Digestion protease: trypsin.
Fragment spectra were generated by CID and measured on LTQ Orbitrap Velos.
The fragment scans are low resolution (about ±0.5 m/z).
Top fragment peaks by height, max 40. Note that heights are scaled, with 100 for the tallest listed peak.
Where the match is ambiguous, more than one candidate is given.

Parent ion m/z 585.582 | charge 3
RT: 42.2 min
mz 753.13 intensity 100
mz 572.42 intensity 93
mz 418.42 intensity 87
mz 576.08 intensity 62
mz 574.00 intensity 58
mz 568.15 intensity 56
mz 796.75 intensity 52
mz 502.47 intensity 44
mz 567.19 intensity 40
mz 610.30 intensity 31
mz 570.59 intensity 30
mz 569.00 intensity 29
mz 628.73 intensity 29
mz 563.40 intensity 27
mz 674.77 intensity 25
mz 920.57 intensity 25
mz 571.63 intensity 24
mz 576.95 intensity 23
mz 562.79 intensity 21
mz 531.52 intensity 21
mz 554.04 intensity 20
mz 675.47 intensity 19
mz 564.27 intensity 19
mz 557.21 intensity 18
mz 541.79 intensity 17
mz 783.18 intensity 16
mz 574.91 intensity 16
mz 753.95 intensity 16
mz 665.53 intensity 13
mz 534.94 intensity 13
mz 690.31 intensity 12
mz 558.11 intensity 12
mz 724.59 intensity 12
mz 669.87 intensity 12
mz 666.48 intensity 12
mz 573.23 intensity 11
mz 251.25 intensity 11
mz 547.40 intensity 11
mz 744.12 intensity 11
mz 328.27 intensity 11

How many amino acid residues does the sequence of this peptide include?
15 residues.

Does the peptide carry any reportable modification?
Yes, it is modified: carbamidomethylation on C5.

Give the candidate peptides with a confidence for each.
YSGVC[Carbamidomethyl]HTDLHAWHGD (0.99)

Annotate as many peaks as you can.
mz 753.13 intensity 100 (y13^2)
mz 572.42 intensity 93 (n/a)
mz 418.42 intensity 87 (y7^2)
mz 576.08 intensity 62 (n/a)
mz 574.00 intensity 58 (n/a)
mz 568.15 intensity 56 (n/a)
mz 796.75 intensity 52 (y14^2)
mz 502.47 intensity 44 (y13^3)
mz 567.19 intensity 40 (b5)
mz 610.30 intensity 31 (n/a)
mz 570.59 intensity 30 (n/a)
mz 569.00 intensity 29 (n/a)
mz 628.73 intensity 29 (n/a)
mz 563.40 intensity 27 (n/a)
mz 674.77 intensity 25 (y11^2)
mz 920.57 intensity 25 (n/a)
mz 571.63 intensity 24 (n/a)
mz 576.95 intensity 23 (n/a)
mz 562.79 intensity 21 (n/a)
mz 531.52 intensity 21 (y14^3)
mz 554.04 intensity 20 (n/a)
mz 675.47 intensity 19 (n/a)
mz 564.27 intensity 19 (n/a)
mz 557.21 intensity 18 (n/a)
mz 541.79 intensity 17 (n/a)
mz 783.18 intensity 16 (b13^2)
mz 574.91 intensity 16 (n/a)
mz 753.95 intensity 16 (n/a)
mz 665.53 intensity 13 (n/a)
mz 534.94 intensity 13 (n/a)
mz 690.31 intensity 12 (n/a)
mz 558.11 intensity 12 (n/a)
mz 724.59 intensity 12 (y12^2)
mz 669.87 intensity 12 (n/a)
mz 666.48 intensity 12 (n/a)
mz 573.23 intensity 11 (n/a)
mz 251.25 intensity 11 (b2)
mz 547.40 intensity 11 (n/a)
mz 744.12 intensity 11 (n/a)
mz 328.27 intensity 11 (y3)

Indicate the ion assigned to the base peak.
The signal at m/z 753.13 is annotated y13^2: the last 13 residues (GVCHTDLHAWHGD), charge 2+.

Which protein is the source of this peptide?
Alcohol dehydrogenase 1 (ADH1, P00330, Saccharomyces cerevisiae), residues 40 to 54.